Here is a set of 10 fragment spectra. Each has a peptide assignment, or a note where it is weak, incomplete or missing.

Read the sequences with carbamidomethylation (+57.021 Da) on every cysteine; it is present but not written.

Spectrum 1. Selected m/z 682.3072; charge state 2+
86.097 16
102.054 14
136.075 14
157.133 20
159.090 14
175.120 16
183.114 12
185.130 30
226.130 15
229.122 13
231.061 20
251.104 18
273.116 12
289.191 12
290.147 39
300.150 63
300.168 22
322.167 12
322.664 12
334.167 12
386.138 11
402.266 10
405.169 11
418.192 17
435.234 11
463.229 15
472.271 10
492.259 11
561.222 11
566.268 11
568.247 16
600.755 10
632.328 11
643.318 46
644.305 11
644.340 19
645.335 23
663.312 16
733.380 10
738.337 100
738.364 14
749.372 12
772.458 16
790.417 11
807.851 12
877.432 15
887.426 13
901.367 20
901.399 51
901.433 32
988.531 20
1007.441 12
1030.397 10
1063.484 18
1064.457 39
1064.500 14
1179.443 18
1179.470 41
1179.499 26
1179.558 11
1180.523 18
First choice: ALDYYGLYDDR
Probability: 99%
Next best: -
Chemical formula: C62H86N14O21
Error: -6.9 ppm
Order not fixed by the main ion series: A1-L2, G6-L7
Fragment matches:
- 86.097: imm L/I
- 136.075: imm Y
- 157.133: a2
- 175.120: y1
- 185.130: b2
- 273.116: y2-17
- 290.147: y2
- 300.150: b3
- 405.169: y3
- 568.247: y4
- 663.312: y5-18
- 738.337: y6
- 901.399: y7
- 1064.457: y8
- 1179.499: y9

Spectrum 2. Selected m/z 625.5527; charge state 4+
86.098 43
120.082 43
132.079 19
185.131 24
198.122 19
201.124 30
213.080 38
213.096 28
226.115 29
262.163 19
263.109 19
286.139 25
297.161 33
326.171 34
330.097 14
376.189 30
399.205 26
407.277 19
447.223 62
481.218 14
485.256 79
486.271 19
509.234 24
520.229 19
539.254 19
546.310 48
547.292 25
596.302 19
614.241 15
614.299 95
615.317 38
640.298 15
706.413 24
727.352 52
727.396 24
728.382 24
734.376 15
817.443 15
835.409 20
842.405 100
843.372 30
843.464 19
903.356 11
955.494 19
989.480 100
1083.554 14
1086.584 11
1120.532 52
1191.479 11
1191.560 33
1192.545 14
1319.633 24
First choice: LAVDFPDLPDPQAMFDIEYFR
Probability: 90%
Next best: -
Chemical formula: C117H167N25O34S
Error: -0.4 ppm
Order not fixed by the main ion series: L1-A2, V3-D10, Y19-R21
Fragment matches:
- 86.098: imm L/I
- 120.082: imm F
- 185.131: b2
- 297.161: int PQA
- 376.189: int FDI
- 485.256: y3
- 614.299: y4
- 727.396: y5
- 842.405: y6
- 989.480: y7
- 1083.554: b10
- 1120.532: y8
- 1191.560: y9
- 1319.633: y10

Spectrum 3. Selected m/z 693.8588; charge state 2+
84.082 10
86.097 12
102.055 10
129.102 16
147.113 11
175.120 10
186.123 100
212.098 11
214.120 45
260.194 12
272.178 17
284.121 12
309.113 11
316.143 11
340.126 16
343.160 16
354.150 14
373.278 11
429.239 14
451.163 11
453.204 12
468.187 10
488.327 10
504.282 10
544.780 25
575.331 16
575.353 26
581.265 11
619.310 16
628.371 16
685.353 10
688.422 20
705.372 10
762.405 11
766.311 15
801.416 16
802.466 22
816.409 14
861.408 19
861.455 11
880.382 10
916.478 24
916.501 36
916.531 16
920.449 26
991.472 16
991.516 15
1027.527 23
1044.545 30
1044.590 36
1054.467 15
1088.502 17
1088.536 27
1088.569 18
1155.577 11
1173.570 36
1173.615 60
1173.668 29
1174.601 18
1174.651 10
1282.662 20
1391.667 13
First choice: NVEQNNLSDLIK
Probability: 99%
Next best: -
Chemical formula: C58H99N17O22
Error: -8.7 ppm
Order not fixed by the main ion series: N1-V2, S8-D9
Fragment matches:
- 84.082: imm K-17
- 86.097: imm L/I
- 102.055: imm E
- 129.102: y1-18
- 147.113: y1
- 186.123: a2
- 214.120: b2
- 260.194: y2
- 343.160: b3
- 373.278: y3
- 453.204: b4-18
- 575.331: y5
- 685.353: precursor-17^2
- 688.422: y6
- 802.466: y7
- 916.501: y8
- 1027.527: y9-17
- 1173.615: y10

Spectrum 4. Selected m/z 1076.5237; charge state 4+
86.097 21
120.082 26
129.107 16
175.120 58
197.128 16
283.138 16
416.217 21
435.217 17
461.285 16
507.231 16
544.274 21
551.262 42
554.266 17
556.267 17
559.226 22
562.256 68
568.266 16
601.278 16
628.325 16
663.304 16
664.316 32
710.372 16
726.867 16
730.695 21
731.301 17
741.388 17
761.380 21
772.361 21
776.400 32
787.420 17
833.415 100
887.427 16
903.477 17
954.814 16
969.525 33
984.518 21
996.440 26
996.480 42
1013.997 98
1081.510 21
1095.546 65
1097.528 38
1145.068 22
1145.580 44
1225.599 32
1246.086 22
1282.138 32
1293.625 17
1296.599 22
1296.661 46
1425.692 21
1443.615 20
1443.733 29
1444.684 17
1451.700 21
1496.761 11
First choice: RCPHPLTFDVNNPLHLDYVMAAANLFAQTYGLTGSQDR
Probability: 90%
Next best: -
Chemical formula: C190H288N54O57S2
Error: -1.9 ppm
Order not fixed by the main ion series: R1-L6, T7-N12, P13-D17, M20-A21, A22-F26, G34-D37
Fragment matches:
- 86.097: imm L/I
- 120.082: imm F
- 175.120: y1
- 461.285: int PLHL
- 554.266: b9-17^2
- 562.256: y5
- 663.304: y6
- 730.695: b18^3
- 761.380: b6
- 776.400: y7
- 833.415: y8
- 996.480: y9
- 1013.997: b17^2
- 1095.546: b18^2
- 1097.528: y10
- 1145.068: b19^2
- 1225.599: y11
- 1246.086: b21^2
- 1296.599: y12
- 1425.692: y13-18
- 1451.700: b12

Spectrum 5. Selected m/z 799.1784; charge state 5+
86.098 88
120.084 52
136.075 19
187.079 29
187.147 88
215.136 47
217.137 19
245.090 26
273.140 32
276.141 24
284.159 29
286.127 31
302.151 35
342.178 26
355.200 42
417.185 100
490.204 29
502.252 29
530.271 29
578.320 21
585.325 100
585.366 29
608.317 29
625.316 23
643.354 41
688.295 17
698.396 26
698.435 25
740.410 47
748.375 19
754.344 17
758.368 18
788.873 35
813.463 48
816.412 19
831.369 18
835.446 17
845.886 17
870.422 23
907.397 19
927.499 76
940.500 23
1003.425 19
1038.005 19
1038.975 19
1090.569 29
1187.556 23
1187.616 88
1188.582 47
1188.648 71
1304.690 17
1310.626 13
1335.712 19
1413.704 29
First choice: TLSAISSSTDPTSYDGFGPFMPGFDIIPYNDLPALER
Probability: 60%
Next best: -
Fragment matches:
- 86.098: imm L/I
- 120.084: imm F
- 136.075: imm Y
- 187.147: a2
- 215.136: b2
- 284.159: b3-18
- 286.127: int MPG
- 302.151: int FGP
- 355.200: b4-18
- 585.325: y5
- 643.354: int PGFDII
- 698.396: y12-18^2
- 698.435: y6
- 813.463: y7
- 927.499: y8
- 1090.569: y9
- 1187.616: y10

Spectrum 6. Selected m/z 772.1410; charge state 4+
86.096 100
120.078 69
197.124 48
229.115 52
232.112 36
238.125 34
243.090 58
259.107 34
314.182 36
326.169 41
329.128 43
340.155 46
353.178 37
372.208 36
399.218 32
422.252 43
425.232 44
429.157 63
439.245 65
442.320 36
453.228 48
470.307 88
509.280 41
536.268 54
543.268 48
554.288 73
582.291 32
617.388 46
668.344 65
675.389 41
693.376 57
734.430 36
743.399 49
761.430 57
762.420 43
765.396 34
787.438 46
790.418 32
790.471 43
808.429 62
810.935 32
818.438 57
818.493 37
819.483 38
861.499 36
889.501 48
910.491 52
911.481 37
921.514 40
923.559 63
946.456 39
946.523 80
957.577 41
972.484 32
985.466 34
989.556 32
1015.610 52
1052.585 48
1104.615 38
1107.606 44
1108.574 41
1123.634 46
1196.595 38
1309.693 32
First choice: RVTIFGSGAGASCVSLLTLSHYSEGLFQK
Probability: 90%
Next best: -
Chemical formula: C137H217N37O42S
Error: -11.4 ppm
Order not fixed by the main ion series: R1-I4, G6-S7, S12-C13, V14-Y22, S23-K29
Fragment matches:
- 86.096: imm L/I
- 120.078: b2-17^2
- 372.208: b7-18^2
- 470.307: b4
- 509.280: b11^2
- 617.388: b5
- 761.430: b7
- 790.418: y7-18
- 808.429: y7
- 818.438: b8
- 861.499: a9
- 889.501: b9
- 911.481: y16^2
- 946.523: b10

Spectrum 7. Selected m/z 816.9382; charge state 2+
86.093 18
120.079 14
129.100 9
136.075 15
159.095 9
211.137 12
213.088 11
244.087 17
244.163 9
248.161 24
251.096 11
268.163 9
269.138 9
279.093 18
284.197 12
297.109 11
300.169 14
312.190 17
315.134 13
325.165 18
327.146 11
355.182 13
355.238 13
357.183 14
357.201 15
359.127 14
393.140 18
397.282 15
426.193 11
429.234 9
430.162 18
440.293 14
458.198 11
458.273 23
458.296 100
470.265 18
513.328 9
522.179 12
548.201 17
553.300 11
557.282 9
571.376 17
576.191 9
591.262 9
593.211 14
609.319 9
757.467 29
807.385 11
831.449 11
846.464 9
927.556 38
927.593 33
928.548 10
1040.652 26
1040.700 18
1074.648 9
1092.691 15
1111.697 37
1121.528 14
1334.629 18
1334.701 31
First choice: YDNEAIGLWLPLTK
Probability: 99%
Next best: -
Chemical formula: C77H117N17O22
Error: +3.6 ppm
Order not fixed by the main ion series: Y1-D2, G7-L8, P11-L12, T13-K14
Fragment matches:
- 136.075: imm Y
- 248.161: y2
- 279.093: b2
- 284.197: int IGL
- 312.190: int PLT
- 393.140: b3
- 440.293: y4-18
- 458.296: y4
- 522.179: b4
- 571.376: y5
- 576.191: b5-17
- 593.211: b5
- 757.467: y6
- 927.556: y8
- 1040.652: y9
- 1111.697: y10

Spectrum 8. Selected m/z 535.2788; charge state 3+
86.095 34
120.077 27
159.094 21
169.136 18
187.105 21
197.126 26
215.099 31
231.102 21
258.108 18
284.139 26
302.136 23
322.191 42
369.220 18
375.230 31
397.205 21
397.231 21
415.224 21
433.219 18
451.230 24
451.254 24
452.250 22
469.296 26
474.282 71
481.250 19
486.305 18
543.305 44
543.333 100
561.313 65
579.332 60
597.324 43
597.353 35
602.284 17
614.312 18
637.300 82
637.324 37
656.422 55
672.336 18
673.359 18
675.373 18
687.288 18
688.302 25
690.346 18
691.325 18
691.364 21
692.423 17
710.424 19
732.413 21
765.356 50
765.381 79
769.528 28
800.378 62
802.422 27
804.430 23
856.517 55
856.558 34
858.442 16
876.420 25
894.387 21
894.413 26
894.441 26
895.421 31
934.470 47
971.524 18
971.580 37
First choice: QLVQQLEQWEFR
Probability: 99%
Next best: -
Chemical formula: C73H110N20O21
Error: -0.5 ppm
Order not fixed by the main ion series: Q1-Q5, F11-R12
Fragment matches:
- 86.095: imm L/I
- 159.094: imm W
- 322.191: y2
- 433.219: y3-18
- 451.230: y3
- 452.250: b4-17
- 579.332: b5-18
- 597.324: b5
- 637.300: y4
- 710.424: b6
- 765.356: y5
- 894.413: y6

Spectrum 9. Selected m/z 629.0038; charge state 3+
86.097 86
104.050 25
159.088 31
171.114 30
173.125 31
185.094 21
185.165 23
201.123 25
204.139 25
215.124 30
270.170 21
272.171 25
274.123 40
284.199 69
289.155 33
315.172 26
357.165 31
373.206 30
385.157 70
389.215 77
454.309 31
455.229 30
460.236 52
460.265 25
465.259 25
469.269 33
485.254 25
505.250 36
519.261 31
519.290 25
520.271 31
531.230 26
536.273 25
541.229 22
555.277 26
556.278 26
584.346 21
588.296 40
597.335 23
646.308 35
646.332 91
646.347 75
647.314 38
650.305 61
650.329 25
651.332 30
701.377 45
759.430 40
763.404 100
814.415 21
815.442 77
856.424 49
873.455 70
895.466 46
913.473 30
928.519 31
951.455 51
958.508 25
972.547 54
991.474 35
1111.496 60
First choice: GLLVAGMGDVVNIWAGQGK
Probability: 90%
Next best: -
Chemical formula: C84H137N23O24S
Error: -1.7 ppm
Order not fixed by the main ion series: G1-L2, V4-A5, G6-D9, N12-I13, W14-A15, G16-K19
Fragment matches:
- 86.097: imm L/I
- 104.050: imm M
- 171.114: b2
- 284.199: b3
- 315.172: y3-17
- 389.215: y4
- 454.309: b5
- 485.254: int NIWA
- 646.332: y6
- 814.415: b9
- 856.424: y8-17
- 873.455: y8
- 895.466: b10-18
- 913.473: b10

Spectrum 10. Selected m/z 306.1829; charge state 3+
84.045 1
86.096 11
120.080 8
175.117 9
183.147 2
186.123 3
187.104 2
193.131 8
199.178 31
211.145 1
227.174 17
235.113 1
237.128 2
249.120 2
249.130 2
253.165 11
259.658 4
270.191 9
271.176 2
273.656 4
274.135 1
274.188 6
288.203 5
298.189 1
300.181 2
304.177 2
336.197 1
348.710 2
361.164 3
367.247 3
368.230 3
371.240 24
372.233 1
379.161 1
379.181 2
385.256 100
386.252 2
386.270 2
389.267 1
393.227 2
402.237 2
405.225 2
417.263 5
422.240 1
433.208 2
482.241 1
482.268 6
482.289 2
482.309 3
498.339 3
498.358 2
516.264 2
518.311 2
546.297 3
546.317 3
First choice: LRFEPVR
Probability: 98%
Next best: -
Chemical formula: C42H69N13O10
Error: -2.4 ppm
Order not fixed by the main ion series: none
Fragment matches:
- 84.045: imm E-18
- 86.096: imm L/I
- 120.080: imm F
- 175.117: y1
- 186.123: y3^2
- 253.165: b2-17
- 270.191: b2
- 273.656: b4^2
- 274.188: y2
- 300.181: precursor-18^3
- 371.240: y3
- 389.267: a3
- 393.227: y6-18^2
- 402.237: y6^2
- 417.263: b3
- 482.268: y4-18
- 518.311: a4
- 546.297: b4

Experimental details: This sample is of Homo sapiens origin. The digest was prepared with trypsin. Tandem mass spectra were obtained on TripleTOF 5600.